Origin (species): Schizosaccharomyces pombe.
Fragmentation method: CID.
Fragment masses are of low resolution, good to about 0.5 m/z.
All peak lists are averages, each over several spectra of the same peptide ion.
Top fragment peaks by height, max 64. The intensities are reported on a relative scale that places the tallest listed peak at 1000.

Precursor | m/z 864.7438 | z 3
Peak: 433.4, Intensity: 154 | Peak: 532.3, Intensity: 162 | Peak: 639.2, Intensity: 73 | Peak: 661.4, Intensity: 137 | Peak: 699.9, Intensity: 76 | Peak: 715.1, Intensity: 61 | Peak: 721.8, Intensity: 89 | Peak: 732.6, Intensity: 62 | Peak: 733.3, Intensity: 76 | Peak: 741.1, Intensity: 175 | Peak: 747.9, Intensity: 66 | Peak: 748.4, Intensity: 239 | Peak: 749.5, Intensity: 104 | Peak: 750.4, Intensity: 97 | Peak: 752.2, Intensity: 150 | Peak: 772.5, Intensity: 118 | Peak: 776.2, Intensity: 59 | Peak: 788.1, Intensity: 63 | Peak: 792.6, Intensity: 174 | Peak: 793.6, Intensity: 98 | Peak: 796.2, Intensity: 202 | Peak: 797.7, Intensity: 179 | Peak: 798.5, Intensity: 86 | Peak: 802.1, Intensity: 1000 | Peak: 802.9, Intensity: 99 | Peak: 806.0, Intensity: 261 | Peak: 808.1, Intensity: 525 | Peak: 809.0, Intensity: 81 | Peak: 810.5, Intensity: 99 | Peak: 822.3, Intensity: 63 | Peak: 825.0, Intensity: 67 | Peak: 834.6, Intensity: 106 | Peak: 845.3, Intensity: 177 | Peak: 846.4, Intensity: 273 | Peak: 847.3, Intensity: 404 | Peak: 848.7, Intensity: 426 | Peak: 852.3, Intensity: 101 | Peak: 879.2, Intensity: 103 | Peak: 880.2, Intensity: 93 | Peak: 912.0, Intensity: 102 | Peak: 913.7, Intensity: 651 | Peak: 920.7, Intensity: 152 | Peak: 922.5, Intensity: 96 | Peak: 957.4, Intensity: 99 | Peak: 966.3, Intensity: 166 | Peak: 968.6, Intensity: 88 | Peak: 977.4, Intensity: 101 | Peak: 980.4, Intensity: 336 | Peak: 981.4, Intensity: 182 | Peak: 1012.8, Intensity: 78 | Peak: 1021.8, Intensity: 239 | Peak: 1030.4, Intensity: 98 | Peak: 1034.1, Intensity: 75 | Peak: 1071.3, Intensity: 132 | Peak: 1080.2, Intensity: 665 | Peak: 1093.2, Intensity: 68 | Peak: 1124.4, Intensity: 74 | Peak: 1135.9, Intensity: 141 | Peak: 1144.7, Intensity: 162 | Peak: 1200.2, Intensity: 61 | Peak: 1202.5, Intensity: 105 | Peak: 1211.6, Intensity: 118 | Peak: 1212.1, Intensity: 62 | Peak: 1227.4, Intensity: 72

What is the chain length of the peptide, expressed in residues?
Number of residues: 23.

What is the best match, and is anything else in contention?
AVPEELLQTDMNTGLTMSEVEER
Estimated confidence: 99%

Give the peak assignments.
mz,ion
433.4,y(3)
532.3,y(4)
639.2,b(6)
661.4,y(5)
721.8,b(13)++
748.4,y(6)
749.5,y(6) 13C
848.7,b(16)-H2O++
977.4,y(17)++
980.4,y(8)
1034.1,y(18)++
1080.2,b(20)++
1211.6,y(21)++

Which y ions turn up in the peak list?
y3, y4, y5, y6, y8, y17, y18 and y21.

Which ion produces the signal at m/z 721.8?
The signal at m/z 721.8 corresponds to b(13)++, namely the first 13 residues (AVPEELLQTDMNT), charge 2+.

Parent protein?
Plasma membrane ATPase 1 (pma1, P09627), residues 72 to 94.